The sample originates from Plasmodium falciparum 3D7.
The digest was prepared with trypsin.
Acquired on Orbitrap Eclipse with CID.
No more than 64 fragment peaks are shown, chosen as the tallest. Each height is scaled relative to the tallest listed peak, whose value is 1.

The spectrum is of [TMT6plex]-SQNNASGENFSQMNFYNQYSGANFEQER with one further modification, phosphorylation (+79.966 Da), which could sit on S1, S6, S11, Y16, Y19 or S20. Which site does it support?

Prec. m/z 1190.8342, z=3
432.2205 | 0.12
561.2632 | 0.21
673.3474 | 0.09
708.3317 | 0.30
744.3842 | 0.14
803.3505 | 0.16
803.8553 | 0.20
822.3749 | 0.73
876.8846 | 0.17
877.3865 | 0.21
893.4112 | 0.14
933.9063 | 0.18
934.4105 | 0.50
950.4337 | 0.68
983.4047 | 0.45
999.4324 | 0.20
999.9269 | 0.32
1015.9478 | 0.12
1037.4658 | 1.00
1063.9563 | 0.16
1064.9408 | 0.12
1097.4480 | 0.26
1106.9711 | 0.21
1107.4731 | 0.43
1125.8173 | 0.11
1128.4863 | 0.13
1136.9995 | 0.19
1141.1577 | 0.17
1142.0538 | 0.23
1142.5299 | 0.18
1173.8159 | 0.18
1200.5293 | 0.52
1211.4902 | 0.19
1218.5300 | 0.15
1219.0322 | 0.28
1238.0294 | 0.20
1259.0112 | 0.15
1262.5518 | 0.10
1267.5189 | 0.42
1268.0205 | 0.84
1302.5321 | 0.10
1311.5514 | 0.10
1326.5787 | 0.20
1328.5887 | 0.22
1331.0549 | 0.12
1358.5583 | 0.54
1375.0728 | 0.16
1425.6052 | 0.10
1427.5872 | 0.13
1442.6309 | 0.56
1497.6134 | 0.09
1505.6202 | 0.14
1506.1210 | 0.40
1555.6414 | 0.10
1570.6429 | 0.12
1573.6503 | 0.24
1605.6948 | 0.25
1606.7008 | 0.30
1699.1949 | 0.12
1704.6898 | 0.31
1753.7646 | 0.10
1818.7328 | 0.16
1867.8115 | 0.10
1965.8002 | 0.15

Site = S6; peptide = [TMT6plex]-SQNNAS[Phospho]GENFSQMNFYNQYSGANFEQER. For b(4) at 673.3474 and b(5) at 744.3842, S6 gives a match and placement on S1 gives none. Looking at b(8) at 1097.4480, y(18)²⁺ at 1106.9711 and b(10) at 1358.5583, the match is with S6, not with S11. b(8) at 1097.4480, b(10) at 1358.5583 and b(13) at 1704.6898 can be matched with the modification on S6, but not with it on Y16.

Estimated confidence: 99%
Matched peaks: y(3) 432.2205, y(4) 561.2632, b(4) 673.3474, y(5) 708.3317, b(5) 744.3842, y(13)²⁺ 803.3505, y(13)²⁺+i 803.8553, y(6) 822.3749, y(14)²⁺ 876.8846, y(14)²⁺+i 877.3865, y(7) 893.4112, y(15)²⁺ 933.9063, y(8) 950.4337, y(16)²⁺ 999.4324, y(16)²⁺+i 999.9269, y(9) 1037.4658, b(8) 1097.4480, y(18)²⁺ 1106.9711, y(18)²⁺+i 1107.4731, y(10) 1200.5293, b(9) 1211.4902, y(11)-NH3 1311.5514, y(11) 1328.5887, b(10) 1358.5583, y(12)-NH3 1425.6052, b(11)-H2O 1427.5872, y(12) 1442.6309, b(12)-H2O 1555.6414, b(12) 1573.6503, y(13) 1605.6948, b(13)-H3PO4 1606.7008, b(13) 1704.6898, b(14) 1818.7328, b(15)-H3PO4 1867.8115, b(15) 1965.8002